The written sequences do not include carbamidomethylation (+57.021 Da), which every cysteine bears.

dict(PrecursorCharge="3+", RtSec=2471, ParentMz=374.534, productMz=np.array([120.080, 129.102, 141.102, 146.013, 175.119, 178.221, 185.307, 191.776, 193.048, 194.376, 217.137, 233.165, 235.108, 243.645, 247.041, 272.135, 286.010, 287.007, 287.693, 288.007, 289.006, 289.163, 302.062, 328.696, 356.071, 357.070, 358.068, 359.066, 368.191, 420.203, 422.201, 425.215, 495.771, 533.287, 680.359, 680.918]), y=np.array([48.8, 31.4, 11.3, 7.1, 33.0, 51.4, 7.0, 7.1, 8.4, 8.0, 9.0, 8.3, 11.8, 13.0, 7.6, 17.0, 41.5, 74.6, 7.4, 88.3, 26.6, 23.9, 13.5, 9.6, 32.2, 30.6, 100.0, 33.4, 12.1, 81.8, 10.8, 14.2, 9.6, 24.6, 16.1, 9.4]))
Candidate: QAK(gg)FIMNR, 0.99
Molecular formula: C48H80N16O13S
Monoisotopic mass: 1120.5811 Da
Bonds covered: 5 of 7
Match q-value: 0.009
From protein: Probable ribosome biogenesis protein RLP24 (RSL24D1, Q9UHA3)
Species: Homo sapiens
Precursor neutral mass: 1120.580 Da
Order taken from the database: Q1-K3
Peak labels: 120.080 is F immonium, 175.119 is y1, 272.135 is y2-NH3, 289.163 is y2, 420.203 is y3, 425.215 is b3-NH3, 533.287 is y4, 680.359 is y5

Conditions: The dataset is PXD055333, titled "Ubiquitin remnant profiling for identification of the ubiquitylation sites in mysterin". Sample species: Homo sapiens. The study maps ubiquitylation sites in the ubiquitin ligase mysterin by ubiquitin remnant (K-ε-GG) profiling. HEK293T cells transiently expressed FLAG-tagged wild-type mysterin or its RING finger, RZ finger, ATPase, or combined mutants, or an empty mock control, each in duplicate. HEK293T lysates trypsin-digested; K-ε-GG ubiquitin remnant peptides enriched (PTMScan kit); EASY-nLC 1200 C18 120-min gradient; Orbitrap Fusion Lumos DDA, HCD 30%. Sample conditions: strain: HEK293T; material: cells; genotype: mysterin RING finger and ATPase mutant (H4014N/K2426A/K2775A) overexpression; extract: K-ε-GG ubiquitin remnant peptide enrichment. Cleavage enzyme: trypsin. Spectra were acquired by HCD fragmentation; the instrument was Orbitrap Fusion Lumos.